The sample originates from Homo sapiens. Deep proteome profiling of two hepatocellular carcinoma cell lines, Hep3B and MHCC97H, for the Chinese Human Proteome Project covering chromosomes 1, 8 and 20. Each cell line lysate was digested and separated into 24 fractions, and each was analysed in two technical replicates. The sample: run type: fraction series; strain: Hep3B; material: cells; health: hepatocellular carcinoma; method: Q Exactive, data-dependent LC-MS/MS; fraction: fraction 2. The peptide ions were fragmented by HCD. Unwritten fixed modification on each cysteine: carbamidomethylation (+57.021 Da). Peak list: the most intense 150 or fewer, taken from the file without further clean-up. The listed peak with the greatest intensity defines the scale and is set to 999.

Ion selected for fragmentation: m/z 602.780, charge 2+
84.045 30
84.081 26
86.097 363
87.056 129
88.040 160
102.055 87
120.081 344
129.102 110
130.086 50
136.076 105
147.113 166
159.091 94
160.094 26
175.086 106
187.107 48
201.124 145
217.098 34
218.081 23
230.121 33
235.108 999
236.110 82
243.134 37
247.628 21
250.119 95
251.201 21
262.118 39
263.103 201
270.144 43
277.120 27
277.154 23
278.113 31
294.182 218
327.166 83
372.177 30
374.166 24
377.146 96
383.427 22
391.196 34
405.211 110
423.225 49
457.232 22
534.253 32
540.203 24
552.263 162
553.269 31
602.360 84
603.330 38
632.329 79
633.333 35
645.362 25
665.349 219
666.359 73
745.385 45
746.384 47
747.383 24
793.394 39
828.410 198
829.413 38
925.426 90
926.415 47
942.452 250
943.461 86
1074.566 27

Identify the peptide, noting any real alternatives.
DFNYLEEFK - near certain, 99%

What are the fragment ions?
| m/z | ion |
|---|---|
| 147.113 | y(1) |
| 294.182 | y(2) |
| 423.225 | y(3) |
| 552.263 | y(4) |
| 665.349 | y(5) |
| 828.410 | y(6) |
| 942.452 | y(7) |
| 263.103 | b(2) |
| 377.146 | b(3) |
| 540.203 | b(4) |
| 129.102 | y(1)-H2O |
| 130.086 | y(1)-NH3 |
| 277.154 | y(2)-NH3 |
| 405.211 | y(3)-H2O |
| 534.253 | y(4)-H2O |
| 925.426 | y(7)-NH3 |
| 88.040 | a(1) |
| 235.108 | a(2) |
| 243.134 | internal-LE |
| 250.119 | internal-NY-CO |
| 262.118 | internal-FN |
| 277.120 | internal-EF |
| 278.113 | internal-NY |
| 372.177 | internal-LEE |
| 391.196 | internal-NYL |
| 84.045 | E-H2O immonium |
| 84.081 | K-NH3 immonium |
| 86.097 | L/I immonium |
| 87.056 | N immonium |
| 102.055 | E immonium |
| 120.081 | F immonium |
| 136.076 | Y immonium |
| 236.110 | a(2) 13C |
| 553.269 | y(4) 13C |
| 829.413 | y(6) 13C |
| 943.461 | y(7) 13C |

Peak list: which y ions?
y1, y2, y3, y4, y5, y6 and y7.

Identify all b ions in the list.
b2, b3 and b4.

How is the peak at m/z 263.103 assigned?
That's b(2) at m/z 263.103, in other words the first 2 residues (DF), charge 1+.

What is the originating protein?
Spatacsin (SPG11, Q96JI7), residues 2360 to 2368.